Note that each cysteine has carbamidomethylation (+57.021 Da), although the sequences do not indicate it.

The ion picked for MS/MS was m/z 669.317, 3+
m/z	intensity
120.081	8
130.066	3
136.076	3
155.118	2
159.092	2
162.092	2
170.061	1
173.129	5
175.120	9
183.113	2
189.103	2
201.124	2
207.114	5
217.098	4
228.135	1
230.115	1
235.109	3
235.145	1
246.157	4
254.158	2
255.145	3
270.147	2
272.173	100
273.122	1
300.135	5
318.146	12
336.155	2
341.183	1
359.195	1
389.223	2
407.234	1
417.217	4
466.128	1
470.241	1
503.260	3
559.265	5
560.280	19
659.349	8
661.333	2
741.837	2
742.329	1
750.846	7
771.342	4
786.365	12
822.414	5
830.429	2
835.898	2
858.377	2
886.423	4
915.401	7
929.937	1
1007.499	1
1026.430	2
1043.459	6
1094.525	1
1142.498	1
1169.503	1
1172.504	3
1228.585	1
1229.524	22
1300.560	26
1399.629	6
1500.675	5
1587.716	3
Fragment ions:
ion	m/z
y1	175.120
y2	272.173
y6	830.429
y13	1500.675
y13^2+	750.846
y14^2+	786.365
y15^2+	835.898
y16^2+	886.423
y17^2+	929.937
b2	235.109
b3	336.155
y2-NH3	255.145
y13-H2O^2+	741.837
y13-NH3^2+	742.329
b2-H2O	217.098
b3-H2O	318.146
b4-H2O	417.217
a2	207.114
internal TV-CO	173.129
internal TV-H2O	183.113
internal TV	201.124
internal VAG	228.135
internal QGS	273.122
internal STVA	359.195
internal DTWR	559.265
internal PDTWRD	771.342
imm. F	120.081
imm. W	159.092
Top candidate: FSTVAGEQGSPDTWRDPR - strong
Modified residues: none
Chemical formula: C86H128N26O30
Calculated mass: 2004.9290 Da
Intensity explained: 57%
Bond coverage: 8 of 17
Measured neutral mass: 2004.929 Da
Order not fixed by the main ion series: G6-D12, T13-D16

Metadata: Digest: trypsin. MS instrument: Q Exactive | fragmentation: HCD.